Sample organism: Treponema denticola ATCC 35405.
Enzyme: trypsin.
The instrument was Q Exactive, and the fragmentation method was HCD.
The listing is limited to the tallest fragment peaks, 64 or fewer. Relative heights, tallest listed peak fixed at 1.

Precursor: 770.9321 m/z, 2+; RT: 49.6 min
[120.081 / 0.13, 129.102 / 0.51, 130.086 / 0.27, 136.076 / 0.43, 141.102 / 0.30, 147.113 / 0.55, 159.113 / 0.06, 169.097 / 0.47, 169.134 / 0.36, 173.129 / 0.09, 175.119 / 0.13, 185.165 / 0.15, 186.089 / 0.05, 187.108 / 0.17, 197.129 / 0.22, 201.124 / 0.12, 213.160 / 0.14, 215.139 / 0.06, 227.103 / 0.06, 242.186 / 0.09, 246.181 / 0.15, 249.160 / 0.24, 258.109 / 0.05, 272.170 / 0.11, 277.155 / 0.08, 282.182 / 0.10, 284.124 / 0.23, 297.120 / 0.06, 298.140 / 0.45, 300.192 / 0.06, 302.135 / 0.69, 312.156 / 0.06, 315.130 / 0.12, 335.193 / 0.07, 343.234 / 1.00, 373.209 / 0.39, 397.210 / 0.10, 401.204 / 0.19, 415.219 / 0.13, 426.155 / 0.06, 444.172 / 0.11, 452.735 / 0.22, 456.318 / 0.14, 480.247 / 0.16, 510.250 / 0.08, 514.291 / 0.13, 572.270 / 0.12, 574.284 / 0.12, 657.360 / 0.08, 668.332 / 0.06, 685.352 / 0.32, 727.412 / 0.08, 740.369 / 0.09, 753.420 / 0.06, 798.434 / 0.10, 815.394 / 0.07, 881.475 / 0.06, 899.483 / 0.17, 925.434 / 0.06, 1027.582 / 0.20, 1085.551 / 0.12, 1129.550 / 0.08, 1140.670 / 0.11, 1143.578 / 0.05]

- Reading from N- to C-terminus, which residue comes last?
  Lysine (K).

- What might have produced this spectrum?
  VSDVLKEGQEIPVK - firm

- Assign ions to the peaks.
  y3: 343.234
b3: 302.135
y1: 147.113
y1-H2O: 129.102
b2-H2O: 169.097
int. PV-CO: 169.134
y1-NH3: 130.086
b3-H2O: 284.124
int. PV: 197.129
y9: 1027.582
b4: 401.204
b2: 187.108
y8: 899.483
y2: 246.181
y4: 456.318
b5: 514.291
int. SDVL: 415.219
b10: 1085.551
int. EGQ: 315.130
int. EGQE: 444.172
y10: 1140.670
int. LK: 242.186
b7-H2O: 753.420
a2: 159.113
int. EGQ-H2O: 297.120
y8-H2O: 881.475
int. GQ: 186.089
int. QE: 258.109
Looks chimeric with: VLSLAQEQVGGSPEK [z=2] - b2 213.160, b3 300.192, y3 373.209, y6 574.284, y11 1129.550